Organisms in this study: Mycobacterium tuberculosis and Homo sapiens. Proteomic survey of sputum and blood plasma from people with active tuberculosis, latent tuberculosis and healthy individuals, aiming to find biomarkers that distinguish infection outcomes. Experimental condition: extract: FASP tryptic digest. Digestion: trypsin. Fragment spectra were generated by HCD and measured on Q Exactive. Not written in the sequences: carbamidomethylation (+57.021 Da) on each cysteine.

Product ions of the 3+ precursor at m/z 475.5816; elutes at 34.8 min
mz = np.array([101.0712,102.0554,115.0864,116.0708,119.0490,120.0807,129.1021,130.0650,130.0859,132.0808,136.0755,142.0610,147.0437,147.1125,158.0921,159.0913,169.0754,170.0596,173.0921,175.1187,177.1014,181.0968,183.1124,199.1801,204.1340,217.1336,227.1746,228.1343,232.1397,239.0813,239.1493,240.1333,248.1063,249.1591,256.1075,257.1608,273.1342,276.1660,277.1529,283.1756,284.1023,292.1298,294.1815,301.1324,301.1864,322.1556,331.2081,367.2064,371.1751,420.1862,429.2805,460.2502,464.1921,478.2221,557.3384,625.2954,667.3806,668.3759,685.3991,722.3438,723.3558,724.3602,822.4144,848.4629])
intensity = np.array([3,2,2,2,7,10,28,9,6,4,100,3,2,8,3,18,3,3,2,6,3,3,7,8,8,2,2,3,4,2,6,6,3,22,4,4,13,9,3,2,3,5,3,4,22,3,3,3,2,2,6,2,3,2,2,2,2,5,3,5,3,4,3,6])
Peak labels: {"y_1": 147.11, "y_2": 204.13, "y_3": 301.19, "y_4": 429.28, "y_5": 557.34, "y_6": 685.40, "y_7": 848.46, "b_2": 277.15, "y_1-H2O": 129.10, "y_1-NH3": 130.09, "y_3-H2O": 283.18, "y_6-NH3": 668.38, "a_2": 249.16, "int LN": 228.13, "int QK": 257.16, "int YQ": 292.13, "int YQQ": 420.19, "int NWY": 464.19, "Q immonium": 101.07, "Y immonium": 136.08, "W immonium": 159.09}
Putative peptide: YLNWYQQKPGK
Conf.: 0.99
Elemental formula: C68H97N17O17 | Theoretical neutral mass: 1423.7248 Da | Mass error: -1.3 ppm | Matched intensity: 60% | Backbone bonds with an ion: 8 of 10 | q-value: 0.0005 | Termini: one end was not made by the enzyme | Residues the ladder does not order: Y1-L2, N3-W4